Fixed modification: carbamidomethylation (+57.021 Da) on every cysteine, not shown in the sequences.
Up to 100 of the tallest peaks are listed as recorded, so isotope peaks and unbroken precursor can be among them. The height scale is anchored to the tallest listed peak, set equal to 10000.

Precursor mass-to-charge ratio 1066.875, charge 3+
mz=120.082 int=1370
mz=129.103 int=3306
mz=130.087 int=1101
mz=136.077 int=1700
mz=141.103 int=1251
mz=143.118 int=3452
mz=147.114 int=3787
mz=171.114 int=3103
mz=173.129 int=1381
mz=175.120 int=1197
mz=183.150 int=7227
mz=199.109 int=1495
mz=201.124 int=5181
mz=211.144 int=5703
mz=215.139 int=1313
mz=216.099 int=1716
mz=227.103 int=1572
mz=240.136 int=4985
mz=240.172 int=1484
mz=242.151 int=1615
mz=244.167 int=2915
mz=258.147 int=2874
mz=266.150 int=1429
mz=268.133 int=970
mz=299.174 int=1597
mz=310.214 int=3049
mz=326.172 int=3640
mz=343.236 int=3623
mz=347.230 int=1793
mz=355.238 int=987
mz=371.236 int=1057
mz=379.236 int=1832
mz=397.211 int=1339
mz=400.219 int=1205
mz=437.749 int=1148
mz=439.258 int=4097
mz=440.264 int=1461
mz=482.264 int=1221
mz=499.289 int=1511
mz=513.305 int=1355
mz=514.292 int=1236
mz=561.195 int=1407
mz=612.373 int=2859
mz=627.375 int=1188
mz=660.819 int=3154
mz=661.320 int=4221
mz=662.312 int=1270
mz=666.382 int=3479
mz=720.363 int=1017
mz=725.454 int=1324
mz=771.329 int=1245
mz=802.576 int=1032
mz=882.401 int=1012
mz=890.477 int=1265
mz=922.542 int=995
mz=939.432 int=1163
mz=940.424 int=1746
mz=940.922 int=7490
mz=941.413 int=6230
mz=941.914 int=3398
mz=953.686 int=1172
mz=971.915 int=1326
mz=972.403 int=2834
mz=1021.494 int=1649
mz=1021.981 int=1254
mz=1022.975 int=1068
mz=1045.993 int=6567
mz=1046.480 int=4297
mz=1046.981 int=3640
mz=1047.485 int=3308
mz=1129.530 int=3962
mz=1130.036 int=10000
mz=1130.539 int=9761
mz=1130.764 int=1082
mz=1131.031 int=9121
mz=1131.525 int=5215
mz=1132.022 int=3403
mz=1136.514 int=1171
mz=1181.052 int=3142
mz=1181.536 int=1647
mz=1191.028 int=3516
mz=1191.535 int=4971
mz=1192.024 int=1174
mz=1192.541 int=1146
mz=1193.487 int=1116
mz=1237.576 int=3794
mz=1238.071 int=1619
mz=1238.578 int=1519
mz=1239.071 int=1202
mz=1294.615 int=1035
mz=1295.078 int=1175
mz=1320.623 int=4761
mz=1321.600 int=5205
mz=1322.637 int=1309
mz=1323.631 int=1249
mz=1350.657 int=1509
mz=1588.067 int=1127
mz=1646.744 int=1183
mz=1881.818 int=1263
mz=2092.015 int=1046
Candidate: VTGIQLLNTPAPLPTSCN(deam)PSDMSHGYVTVK
Reliability: near certain
Chemical formula: C139H224N36O46S2
Bonds covered: 15 of 29
Protein's organism: Homo sapiens
Observed mass: 3197.603 Da
Stretches of unproven order: V1-T2, N8-T9, P10-A11, P12-L13, P14-N18, P19-D21, S23-H24, G25-V27, T28-V29
Marked peaks:
y1-H2O: 129.103
y1-NH3: 130.087
imm(Y): 136.077
y1: 147.114
a2: 173.129
b2: 201.124
y4-NH3^2+: 215.139
b3-H2O: 240.136
b3: 258.147
internal PAP: 266.150
internal GIQ: 299.174
a4: 343.236
y3: 347.230
internal IQL: 355.238
b4: 371.236
internal PAPL: 379.236
internal TGIQ: 400.219
b5-NH3: 482.264
b5: 499.289
b6: 612.373
y12^2+: 660.819
y12^2+ M+1: 661.320
y6: 666.382
b7: 725.454
y8: 890.477
b9-H2O: 922.542
y17^2+: 940.922
y9: 1021.494
y19^2+: 1045.993
y21^2+: 1130.036
y21^2+ M+1: 1130.539
y21^2+ M+2: 1131.031
y21^2+ M+3: 1131.525
y23^2+: 1237.576
y23^2+ M+1: 1238.071
y23^2+ M+2: 1238.578
y23^2+ M+3: 1239.071
y12: 1320.623
y25^2+: 1350.657

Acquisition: Organism(s): Homo sapiens. Sample conditions: method: Q Exactive, LC-MS/MS. Proteins were proteolysed with trypsin. Fragmentation = HCD.